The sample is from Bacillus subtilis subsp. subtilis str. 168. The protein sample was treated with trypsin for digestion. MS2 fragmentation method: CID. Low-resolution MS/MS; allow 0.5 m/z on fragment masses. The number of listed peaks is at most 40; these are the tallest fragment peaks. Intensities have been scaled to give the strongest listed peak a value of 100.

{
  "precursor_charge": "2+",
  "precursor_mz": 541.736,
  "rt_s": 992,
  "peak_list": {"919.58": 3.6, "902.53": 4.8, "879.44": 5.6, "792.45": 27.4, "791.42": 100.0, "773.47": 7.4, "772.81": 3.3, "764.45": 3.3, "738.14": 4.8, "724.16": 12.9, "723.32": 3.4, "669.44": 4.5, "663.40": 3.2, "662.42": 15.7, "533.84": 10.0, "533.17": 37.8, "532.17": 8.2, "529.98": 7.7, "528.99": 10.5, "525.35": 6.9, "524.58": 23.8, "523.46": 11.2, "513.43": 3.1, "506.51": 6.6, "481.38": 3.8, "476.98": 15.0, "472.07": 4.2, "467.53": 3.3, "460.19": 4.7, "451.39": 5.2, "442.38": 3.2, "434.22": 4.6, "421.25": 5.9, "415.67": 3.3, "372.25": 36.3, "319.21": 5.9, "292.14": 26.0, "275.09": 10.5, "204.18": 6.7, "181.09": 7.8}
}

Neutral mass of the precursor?
1081.457 Da, obtained as 2 × (m/z − 1.00728).

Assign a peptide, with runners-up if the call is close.
  YQEDLDDGK, secure

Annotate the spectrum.
y(2): 204.18
b(2)-NH3: 275.09
b(2): 292.14
y(3): 319.21
b(3): 421.25
y(4): 434.22
p-H2O²⁺: 533.17
y(6): 662.42
y(6) M+1: 663.40
b(6): 764.45
y(7)-H2O: 773.47
y(7): 791.42
y(7) M+1: 792.45
b(7): 879.44
y(8)-NH3: 902.53

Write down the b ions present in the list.
b2, b3, b6 and b7.

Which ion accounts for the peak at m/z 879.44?
For m/z 879.44, the assignment is b(7): the first 7 residues (YQEDLDD), charge 1+.

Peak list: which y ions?
y2, y3, y4, y6 and y7.

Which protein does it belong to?
Stress response protein YsnF (ysnF, P94560), residues 98 to 106.